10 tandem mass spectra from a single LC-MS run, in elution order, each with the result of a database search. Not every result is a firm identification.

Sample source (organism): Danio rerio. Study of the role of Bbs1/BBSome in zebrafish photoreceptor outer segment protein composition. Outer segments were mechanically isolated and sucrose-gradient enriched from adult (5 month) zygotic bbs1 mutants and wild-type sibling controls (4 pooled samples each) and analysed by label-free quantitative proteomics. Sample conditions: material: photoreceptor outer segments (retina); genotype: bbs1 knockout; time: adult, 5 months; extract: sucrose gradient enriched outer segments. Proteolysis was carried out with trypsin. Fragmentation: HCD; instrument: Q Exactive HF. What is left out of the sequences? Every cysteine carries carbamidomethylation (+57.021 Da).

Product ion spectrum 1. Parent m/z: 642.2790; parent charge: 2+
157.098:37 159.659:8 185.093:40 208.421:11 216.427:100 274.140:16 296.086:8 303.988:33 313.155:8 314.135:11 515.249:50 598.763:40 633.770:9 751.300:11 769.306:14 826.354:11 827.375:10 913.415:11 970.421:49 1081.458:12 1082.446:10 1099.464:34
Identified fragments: 274.14 [y3 +PSA], 515.25 [y6 +PSG], 970.42 [y11], 1099.46 [y12 +E], 598.76 [y13++ +P], 185.09 [b2 +SP], 314.14 [b3 +E], 769.31 [b8], 313.16 [y4-H2O], 1081.46 [y12-H2O], 751.30 [b8-H2O], 157.10 [a2], 633.77 [precursor-NH3++]
Suggested sequence: SPEGSSSHPSGPSA
Assignment confidence: confident
Lower-ranked matches: nothing close
Molecular formula: C51H78N16O23 | Precursor error: +0.7 ppm

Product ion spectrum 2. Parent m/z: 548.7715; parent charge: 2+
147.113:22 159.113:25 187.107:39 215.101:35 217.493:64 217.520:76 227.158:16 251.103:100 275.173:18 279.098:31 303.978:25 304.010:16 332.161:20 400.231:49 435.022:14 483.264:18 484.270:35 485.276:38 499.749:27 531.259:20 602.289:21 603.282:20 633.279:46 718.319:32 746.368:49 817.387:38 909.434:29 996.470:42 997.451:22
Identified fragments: 147.11 [y1 +K], 275.17 [y2 +Q], 633.28 [y5 +DQD], 746.37 [y6 +I], 909.43 [y7 +Y], 996.47 [y8 +S], 187.11 [b2 +VS], 332.16 [b3-H2O], 159.11 [a2]
Suggested sequence: VSYIDQDQK selected as M+1
Assignment confidence: confident
Lower-ranked matches: nothing close
Molecular formula: C47H74N12O18

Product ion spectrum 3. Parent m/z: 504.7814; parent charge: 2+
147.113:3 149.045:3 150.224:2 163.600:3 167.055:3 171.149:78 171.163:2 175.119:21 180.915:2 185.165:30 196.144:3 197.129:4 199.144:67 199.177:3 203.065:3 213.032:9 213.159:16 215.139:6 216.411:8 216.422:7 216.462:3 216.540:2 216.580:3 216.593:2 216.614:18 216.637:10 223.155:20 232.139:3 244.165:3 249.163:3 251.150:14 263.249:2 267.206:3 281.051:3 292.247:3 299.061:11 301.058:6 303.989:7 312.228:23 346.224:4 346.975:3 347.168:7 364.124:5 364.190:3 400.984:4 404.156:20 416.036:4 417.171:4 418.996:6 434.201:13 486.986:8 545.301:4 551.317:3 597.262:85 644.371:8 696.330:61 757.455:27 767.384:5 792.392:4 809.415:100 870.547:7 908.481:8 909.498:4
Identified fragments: 175.12 [y1 +R], 347.17 [y3 +GD], 434.20 [y4 +S], 597.26 [y5 +Y], 696.33 [y6 +V], 809.42 [y7 +I], 908.48 [y8 +V], 199.14 [b2 +VV], 312.23 [b3 +I], 417.17 [y4-NH3], 792.39 [y7-NH3], 171.15 [a2], 185.17 [internal VI-CO], 213.16 [internal VI]
Suggested sequence: VVIVYSGDR selected as M+1
Assignment confidence: confident
Lower-ranked matches: nothing close
Molecular formula: C45H74N12O14

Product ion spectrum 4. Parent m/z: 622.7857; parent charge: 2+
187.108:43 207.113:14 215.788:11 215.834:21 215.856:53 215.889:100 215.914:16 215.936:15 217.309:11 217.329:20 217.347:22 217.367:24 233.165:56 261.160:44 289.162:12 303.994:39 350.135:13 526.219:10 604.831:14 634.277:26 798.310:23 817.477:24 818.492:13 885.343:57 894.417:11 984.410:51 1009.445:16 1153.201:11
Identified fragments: 289.16 [y2 +NR], 634.28 [y5 +TED], 894.42 [y7 +FI], 1009.45 [y8 +D], 350.14 [b3 +YAD], 207.11 [a2]
Suggested sequence: YADFITEDNR selected as M+1
Assignment confidence: leaning
Lower-ranked matches: nothing close

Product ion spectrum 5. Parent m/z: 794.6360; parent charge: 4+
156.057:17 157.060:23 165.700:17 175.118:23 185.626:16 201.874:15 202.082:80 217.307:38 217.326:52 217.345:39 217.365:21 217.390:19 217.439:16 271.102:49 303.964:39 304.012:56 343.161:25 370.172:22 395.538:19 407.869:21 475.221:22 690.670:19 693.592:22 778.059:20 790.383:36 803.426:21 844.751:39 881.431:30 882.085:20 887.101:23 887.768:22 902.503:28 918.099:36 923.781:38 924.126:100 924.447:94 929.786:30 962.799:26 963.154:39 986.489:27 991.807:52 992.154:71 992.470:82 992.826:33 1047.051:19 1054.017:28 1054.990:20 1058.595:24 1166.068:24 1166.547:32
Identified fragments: 175.12 [y1 +R], 803.43 [y7], 902.50 [y8 +V], 1058.60 [y10 +GV], 1054.02 [y19++], 1166.07 [y21++ +SH], 887.10 [y24+++ +QTV], 929.79 [y25+++ +Q], 962.80 [y26+++ +V], 991.81 [y27+++ +S], 202.08 [b2 +SN], 271.10 [b3-H2O], 370.17 [b4-H2O]
Suggested sequence: SNSVQQTVSHGYAFSQEEHGVVSQSQVVR selected as M+1
Assignment confidence: fairly confident
Lower-ranked matches: nothing close
Molecular formula: C134H208N42O48

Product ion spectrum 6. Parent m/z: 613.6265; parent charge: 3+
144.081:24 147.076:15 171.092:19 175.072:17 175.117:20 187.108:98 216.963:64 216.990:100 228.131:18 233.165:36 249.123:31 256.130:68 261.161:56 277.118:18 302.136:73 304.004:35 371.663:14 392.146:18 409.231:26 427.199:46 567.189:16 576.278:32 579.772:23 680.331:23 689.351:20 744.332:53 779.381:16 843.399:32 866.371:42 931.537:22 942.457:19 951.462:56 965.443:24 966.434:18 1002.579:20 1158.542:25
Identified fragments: 175.12 [y1 +R], 409.23 [y3 +PH], 744.33 [y6 +MGM[Oxidation]], 843.40 [y7 +V], 942.46 [y8 +V], 1158.54 [y10 +TD], 579.77 [y10++], 175.07 [b2 +SS], 680.33 [b7], 256.13 [b3-H2O], 147.08 [a2]
Suggested sequence: SSVYSGVTDVVMGM[Oxidation]PHR selected as M+1
Assignment confidence: tentative
Lower-ranked matches: SSVYSGVTDVVM[Oxidation]GMPHR selected as M+1, doubtful

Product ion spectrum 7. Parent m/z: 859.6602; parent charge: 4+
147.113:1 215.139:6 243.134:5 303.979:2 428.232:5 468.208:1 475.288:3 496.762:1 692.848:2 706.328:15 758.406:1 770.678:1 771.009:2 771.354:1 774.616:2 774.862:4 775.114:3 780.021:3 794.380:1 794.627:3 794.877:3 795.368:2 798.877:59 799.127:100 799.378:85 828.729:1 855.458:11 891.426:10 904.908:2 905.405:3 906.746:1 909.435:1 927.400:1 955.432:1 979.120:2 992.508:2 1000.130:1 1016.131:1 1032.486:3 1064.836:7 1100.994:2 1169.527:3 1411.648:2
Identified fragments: 147.11 [y1 +K], 475.29 [y5], 758.41 [y8 +PAD], 855.46 [y9 +P], 428.23 [y9++], 992.51 [y10 +H], 496.76 [y10++], 692.85 [y13++ +TYQ], 891.43 [y17++], 1000.13 [y28+++], 1032.49 [y29+++ +P], 774.62 [y29++++], 1064.84 [y30+++ +P], 798.88 [y30++++], 243.13 [b2 +LE], 1411.65 [y26-H2O++], 215.14 [a2], 774.86 [y29++++ M+1], 775.11 [y29++++ M+2], 799.13 [y30++++ M+1], 799.38 [y30++++ M+2]
Suggested sequence: LEPPTGDELPARDFDPGQDTYQHPPADGSALK selected as M+1
Assignment confidence: fairly confident
Lower-ranked matches: nothing close
Molecular formula: C150H224N40O53

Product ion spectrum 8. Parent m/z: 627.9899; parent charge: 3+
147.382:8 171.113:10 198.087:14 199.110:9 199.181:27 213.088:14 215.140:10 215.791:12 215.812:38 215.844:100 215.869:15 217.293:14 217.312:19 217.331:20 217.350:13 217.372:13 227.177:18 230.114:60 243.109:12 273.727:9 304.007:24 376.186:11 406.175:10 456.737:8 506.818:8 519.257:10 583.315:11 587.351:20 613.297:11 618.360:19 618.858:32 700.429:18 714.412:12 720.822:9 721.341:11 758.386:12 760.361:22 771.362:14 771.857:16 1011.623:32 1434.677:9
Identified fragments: 714.41 [y6], 720.82 [y12++], 771.36 [y13++ +T], 227.18 [b2 +IL], 199.18 [a2], 771.86 [y13++ M+1]
Suggested sequence: ILITDMNDNHPEISIR selected as M+1
Assignment confidence: leaning
Lower-ranked matches: nothing close

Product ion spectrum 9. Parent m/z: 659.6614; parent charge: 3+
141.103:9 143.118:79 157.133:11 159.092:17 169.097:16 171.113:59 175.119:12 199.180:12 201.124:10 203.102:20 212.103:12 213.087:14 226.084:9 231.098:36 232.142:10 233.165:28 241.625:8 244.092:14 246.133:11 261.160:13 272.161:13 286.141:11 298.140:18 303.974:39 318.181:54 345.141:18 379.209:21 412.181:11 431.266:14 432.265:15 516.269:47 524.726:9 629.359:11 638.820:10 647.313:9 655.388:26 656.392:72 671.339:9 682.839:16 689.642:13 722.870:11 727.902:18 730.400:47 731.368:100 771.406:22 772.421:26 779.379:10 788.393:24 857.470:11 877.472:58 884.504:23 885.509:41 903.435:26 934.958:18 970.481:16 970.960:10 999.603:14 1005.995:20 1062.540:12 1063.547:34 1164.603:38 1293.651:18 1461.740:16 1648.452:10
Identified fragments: 175.12 [y1 +R], 232.14 [y2 +G], 379.21 [y3 +F], 516.27 [y4 +H], 629.36 [y5 +I], 730.40 [y6 +T], 877.47 [y7 +F], 1063.55 [y8 +W], 1164.60 [y9 +T], 1293.65 [y10 +E], 647.31 [y10++], 682.84 [y11++ +A], 1461.74 [y12 +P], 731.37 [y12++], 788.39 [y13++ +N], 903.44 [y15++ +TE], 171.11 [b2 +AV], 272.16 [b3 +T], 638.82 [y10-NH3++], 779.38 [y13-H2O++], 143.12 [a2], 141.10 [internal PA-CO], 169.10 [internal PA], 201.12 [internal VT], 203.10 [internal TE-CO], 212.10 [internal NP], 213.09 [internal TE-H2O], 226.08 [internal EN-H2O], 231.10 [internal TE], 244.09 [internal EN], 298.14 [internal PAE], 345.14 [internal TEN], 412.18 [internal ENPA], 159.09 [W immonium]
Suggested sequence: AVTENPAETWFTIHFGR selected as M+1
Assignment confidence: confident
Lower-ranked matches: nothing close
Molecular formula: C91H130N24O26

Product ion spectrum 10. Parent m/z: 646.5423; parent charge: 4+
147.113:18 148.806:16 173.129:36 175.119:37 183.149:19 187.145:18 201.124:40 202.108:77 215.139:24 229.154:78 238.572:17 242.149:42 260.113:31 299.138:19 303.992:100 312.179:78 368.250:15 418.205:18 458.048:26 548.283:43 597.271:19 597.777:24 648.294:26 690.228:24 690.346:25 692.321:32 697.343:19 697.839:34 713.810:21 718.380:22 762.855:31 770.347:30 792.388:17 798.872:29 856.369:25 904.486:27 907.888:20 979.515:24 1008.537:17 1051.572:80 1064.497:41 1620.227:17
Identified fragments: 175.12 [y1 +R], 312.18 [y2 +H], 792.39 [y6], 597.27 [y10++], 697.34 [y12++ +VT], 762.86 [y13++ +M], 856.37 [b7], 299.14 [a2], 597.78 [y10++ M+1], 697.84 [y12++ M+1]
Suggested sequence: YYTDLEAMAMVTAGLCHDIDHR selected as M+1
Assignment confidence: fairly confident
Lower-ranked matches: nothing close
Molecular formula: C110H168N30O36S3